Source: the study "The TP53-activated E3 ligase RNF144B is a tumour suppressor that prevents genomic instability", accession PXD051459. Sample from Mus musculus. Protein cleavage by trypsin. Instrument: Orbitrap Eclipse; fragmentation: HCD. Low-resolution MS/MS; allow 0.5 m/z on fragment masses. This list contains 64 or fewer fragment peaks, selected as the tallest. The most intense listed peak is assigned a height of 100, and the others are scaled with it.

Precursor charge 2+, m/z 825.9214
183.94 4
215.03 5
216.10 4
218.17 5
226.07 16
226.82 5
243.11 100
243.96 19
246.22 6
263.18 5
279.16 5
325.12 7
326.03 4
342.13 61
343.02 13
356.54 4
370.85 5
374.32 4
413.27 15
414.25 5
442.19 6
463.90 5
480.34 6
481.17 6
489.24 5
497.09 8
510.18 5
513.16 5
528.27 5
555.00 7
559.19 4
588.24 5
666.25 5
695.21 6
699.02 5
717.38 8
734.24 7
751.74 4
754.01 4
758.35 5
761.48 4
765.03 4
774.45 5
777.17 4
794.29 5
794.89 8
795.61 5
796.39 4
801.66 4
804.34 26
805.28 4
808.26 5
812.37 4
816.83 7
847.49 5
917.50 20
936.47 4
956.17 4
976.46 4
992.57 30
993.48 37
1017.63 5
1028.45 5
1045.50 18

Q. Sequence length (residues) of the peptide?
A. A total of 14 residues.

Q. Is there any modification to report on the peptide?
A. Nope.

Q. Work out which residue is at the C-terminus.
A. Lysine, written K.

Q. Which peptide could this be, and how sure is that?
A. NQVYTQLSEVDQVK
Match confidence: 0.99

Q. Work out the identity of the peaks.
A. 243.11 [b2], 342.13 [b3], 804.34 [y7], 917.50 [y8], 1045.50 [y9 or b9-H2O], 226.07 [b2-NH3], 325.12 [b3-NH3], 246.22 [y2], 847.49 [b7], 215.03 [a2], 489.24 [y4], 374.32 [y3], 805.28 [y7 iso1]

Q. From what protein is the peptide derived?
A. Melanoma inhibitory activity protein 2 (Mia2, Q91ZV0), residues 929 to 942.

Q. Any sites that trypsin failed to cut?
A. No site was missed.

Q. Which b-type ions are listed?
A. b2, b3 and b7.

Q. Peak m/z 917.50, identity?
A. At m/z 917.50 the ion is y8, which denotes the last 8 residues (LSEVDQVK), charge 1+.